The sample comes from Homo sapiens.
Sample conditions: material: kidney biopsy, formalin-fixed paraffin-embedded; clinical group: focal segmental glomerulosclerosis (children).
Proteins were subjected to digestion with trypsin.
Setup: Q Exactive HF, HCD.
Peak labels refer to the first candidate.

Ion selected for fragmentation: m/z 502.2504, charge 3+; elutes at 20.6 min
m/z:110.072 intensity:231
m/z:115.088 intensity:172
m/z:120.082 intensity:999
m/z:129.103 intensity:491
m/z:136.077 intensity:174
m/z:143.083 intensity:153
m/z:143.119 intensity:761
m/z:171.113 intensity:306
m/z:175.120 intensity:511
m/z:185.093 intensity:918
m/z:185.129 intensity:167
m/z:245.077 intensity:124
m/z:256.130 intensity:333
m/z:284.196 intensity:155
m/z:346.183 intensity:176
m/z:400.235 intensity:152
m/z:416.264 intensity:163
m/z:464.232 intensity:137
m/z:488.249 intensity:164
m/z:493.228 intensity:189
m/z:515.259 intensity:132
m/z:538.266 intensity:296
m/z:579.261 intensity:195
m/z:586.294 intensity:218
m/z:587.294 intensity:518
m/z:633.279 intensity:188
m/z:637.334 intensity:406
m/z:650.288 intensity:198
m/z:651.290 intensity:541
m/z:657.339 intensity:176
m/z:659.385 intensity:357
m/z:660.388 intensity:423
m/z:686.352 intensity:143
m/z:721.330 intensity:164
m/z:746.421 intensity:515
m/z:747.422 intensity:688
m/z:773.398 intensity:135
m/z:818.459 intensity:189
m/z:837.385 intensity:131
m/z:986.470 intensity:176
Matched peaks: 175.120 y1 +R; 464.232 y4 +AM[+15.9949]A; 579.261 y5 +D; 650.288 y6 +A; 721.330 y7 +A; 538.266 b5; 637.334 b6 +V; 400.235 y4-CH4SO; 515.259 y5-CH4SO; 586.294 y6-CH4SO; 633.279 y6-NH3; 657.339 y7-CH4SO; 110.072 H immonium; 120.082 F immonium
Possible peptides:
#1 HEVTAVFAADAM[+15.9949]AR: firm, 99%
Molecular formula: C64H101N19O21S
Calculated mass: 1503.7140 Da
Precursor error: +10.2 ppm
Share of listed intensity explained: 33%
Backbone bonds with an ion: 7 of 13
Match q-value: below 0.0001
Stretches of unproven order: H1-A5, A11-A13